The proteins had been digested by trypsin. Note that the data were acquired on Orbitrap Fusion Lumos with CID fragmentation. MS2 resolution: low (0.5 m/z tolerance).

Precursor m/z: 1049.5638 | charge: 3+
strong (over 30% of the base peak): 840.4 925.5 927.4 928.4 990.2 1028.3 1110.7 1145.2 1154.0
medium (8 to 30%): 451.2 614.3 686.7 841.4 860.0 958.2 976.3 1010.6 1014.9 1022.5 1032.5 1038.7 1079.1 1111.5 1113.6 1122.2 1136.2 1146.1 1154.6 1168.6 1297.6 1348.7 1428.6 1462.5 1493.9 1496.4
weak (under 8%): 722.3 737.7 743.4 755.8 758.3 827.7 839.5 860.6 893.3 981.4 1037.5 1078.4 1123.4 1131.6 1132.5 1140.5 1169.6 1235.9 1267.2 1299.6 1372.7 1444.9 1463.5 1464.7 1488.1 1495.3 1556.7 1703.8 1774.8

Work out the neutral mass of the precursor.
It is 3145.670 Da, since (m/z − 1.00728) × 3 gives that value.

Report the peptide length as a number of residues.
Number of residues: 18.

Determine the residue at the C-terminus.
Lysine (K).

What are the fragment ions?
m/z 451.2: y1
m/z 614.3: y2
m/z 686.7: b6^2+
m/z 722.3: b7^2+
m/z 737.7: b1
m/z 743.4: y3
m/z 840.4: y4
m/z 841.4: y4 M+1
m/z 860.0: b9^2+
m/z 925.5: b10^2+
m/z 927.4: y5
m/z 928.4: y5 M+1
m/z 990.2: b11^2+
m/z 1110.7: b13^2+
m/z 1113.6: b4-H2O
m/z 1131.6: b4
m/z 1145.2: b14-H2O^2+
m/z 1154.0: b14^2+
m/z 1168.6: y7
m/z 1169.6: y7 M+1
m/z 1267.2: b16^2+
m/z 1297.6: y8
m/z 1348.7: b17^2+
m/z 1372.7: b6
m/z 1428.6: y9
m/z 1556.7: y10
m/z 1703.8: y11
m/z 1774.8: y12

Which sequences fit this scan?
(+304.21)-K(+304.21)HQELQAM(+15.99)QMELQSPEYK(+304.21) (prob. 95%)

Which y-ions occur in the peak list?
y1, y2, y3, y4, y5, y7, y8, y9, y10, y11 and y12.

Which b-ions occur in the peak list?
b1, b4, b6, b7, b9, b10, b11, b13, b14, b16 and b17.